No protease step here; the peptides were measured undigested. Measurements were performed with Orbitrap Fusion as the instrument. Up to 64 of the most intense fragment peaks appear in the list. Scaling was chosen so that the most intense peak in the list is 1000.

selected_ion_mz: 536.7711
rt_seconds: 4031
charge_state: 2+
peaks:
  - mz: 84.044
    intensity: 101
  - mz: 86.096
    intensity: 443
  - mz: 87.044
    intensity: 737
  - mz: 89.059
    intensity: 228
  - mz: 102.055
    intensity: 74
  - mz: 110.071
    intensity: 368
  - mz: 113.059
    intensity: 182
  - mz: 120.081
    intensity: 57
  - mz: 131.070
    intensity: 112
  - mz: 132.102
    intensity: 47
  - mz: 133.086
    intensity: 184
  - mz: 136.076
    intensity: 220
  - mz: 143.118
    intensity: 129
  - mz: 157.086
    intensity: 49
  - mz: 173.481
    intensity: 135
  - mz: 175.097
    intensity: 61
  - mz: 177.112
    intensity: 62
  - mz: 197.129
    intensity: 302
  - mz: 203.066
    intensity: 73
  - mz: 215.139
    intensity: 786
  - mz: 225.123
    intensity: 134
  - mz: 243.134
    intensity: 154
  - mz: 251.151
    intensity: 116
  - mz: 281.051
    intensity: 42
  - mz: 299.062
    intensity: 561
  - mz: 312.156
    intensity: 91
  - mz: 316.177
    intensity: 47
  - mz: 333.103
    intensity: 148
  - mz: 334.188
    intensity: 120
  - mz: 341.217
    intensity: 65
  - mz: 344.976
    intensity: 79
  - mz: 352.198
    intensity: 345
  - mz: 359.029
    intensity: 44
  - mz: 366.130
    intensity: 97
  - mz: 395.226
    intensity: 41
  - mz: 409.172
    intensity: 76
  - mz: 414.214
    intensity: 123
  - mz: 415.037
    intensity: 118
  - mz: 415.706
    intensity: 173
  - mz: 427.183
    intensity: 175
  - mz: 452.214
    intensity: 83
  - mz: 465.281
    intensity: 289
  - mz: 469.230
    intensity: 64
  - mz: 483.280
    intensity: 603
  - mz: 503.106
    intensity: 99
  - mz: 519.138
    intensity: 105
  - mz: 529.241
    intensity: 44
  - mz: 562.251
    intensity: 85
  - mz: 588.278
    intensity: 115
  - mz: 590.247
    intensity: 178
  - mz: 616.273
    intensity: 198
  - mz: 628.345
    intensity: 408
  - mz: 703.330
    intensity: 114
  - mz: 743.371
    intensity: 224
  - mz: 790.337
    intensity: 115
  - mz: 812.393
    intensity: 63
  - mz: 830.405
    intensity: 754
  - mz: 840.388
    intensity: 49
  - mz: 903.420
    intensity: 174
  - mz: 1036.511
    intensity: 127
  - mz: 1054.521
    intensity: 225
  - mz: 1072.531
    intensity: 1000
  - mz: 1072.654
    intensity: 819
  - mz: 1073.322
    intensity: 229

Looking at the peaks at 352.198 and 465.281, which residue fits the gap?
Peak-to-peak difference 113.083; matches leucine or isoleucine (L/I), residue mass 113.084.

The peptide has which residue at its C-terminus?
That is valine (V).

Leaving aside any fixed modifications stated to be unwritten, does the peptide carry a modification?
No, there is none to report.

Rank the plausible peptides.
1) ELSDYIHPV | confident

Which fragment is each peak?
215.139 y2
352.198 y3
465.281 y4
628.345 y5
743.371 y6
830.405 y7
415.706 y7^2
243.134 b2
197.129 y2-H2O
334.188 y3-H2O
812.393 y7-H2O
225.123 b2-H2O
312.156 b3-H2O
427.183 b4-H2O
590.247 b5-H2O
703.330 b6-H2O
840.388 b7-H2O
102.055 a1
1072.531 p
366.130 int SDY
414.214 int YIH
529.241 int DYIH
84.044 imm(E-H2O)
86.096 imm(L/I)
110.071 imm(H)
136.076 imm(Y)

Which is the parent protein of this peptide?
Prothrombin (F2, P00735, Bos taurus), residues 476 to 484.

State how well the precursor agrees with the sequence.
Computed m/z 536.7691, giving +3.7 ppm error.

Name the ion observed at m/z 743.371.
m/z 743.371, ion y6, the last 6 residues (DYIHPV), charge 1+.